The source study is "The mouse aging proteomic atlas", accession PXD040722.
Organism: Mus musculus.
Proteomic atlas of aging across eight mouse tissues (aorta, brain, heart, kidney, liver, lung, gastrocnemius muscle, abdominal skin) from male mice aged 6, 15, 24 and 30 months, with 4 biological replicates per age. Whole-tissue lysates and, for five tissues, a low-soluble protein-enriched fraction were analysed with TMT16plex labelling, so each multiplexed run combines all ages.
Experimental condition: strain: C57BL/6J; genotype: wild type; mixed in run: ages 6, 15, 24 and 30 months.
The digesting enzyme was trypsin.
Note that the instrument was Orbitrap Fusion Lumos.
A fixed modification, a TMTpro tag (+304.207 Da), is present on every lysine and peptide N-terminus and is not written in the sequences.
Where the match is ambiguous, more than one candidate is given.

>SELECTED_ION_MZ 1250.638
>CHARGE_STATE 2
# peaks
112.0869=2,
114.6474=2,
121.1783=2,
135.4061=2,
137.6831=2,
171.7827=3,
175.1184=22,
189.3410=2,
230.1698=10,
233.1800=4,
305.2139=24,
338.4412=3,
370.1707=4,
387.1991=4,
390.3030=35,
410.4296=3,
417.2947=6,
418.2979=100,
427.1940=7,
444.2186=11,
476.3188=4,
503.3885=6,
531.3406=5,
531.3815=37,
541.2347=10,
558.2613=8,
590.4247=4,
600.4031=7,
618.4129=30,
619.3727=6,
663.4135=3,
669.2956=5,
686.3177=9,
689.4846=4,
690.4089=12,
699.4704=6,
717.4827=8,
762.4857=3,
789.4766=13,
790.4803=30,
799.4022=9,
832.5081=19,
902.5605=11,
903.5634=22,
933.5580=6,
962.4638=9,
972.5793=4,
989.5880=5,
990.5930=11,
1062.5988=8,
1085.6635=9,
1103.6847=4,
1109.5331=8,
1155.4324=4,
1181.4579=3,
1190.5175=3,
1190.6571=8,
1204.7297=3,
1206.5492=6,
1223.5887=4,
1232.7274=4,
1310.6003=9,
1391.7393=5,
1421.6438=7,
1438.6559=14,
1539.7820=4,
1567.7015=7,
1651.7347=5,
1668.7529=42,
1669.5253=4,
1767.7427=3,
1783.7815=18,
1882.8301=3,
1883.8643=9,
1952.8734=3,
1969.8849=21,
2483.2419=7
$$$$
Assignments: 175.12: y1 +R, 387.20: y3 +PD, 444.22: y4 +G, 558.26: y5 +N, 686.32: y6 +Q, 799.40: y7 +L, 962.46: y8 +Y, 1109.53: y9 +F, 1223.59: y10 +N, 1310.60: y11 +S, 1438.66: y12 +Q, 1567.70: y13 +E, 1668.75: y14 +T, 1783.78: y15 +D, 1882.83: y16 +V, 1969.88: y17 +S, 418.30: b1 +L, 531.38: b2 +I, 618.41: b3 +S, 717.48: b4 +V, 832.51: b5 +D, 933.56: b6 +T, 1062.60: b7 +E, 1190.66: b8 +Q, 1391.74: b10 +SN, 370.17: y3-NH3, 427.19: y4-NH3, 541.23: y5-NH3, 669.30: y6-NH3, 1206.55: y10-NH3, 1421.64: y12-NH3, 1651.73: y14-NH3, 1952.87: y17-NH3, 600.40: b3-H2O, 699.47: b4-H2O, 390.30: a1, 503.39: a2, 590.42: a3, 689.48: a4, 112.09: immonium R-NH3, 305.21: tag ion
Candidates:
* LISVDTEQSNFYLQNGPDR, firm
Matched intensity: 71%; Cleavages seen: 17 of 18; Taxon: Mus musculus; Stretches of unproven order: P17-D18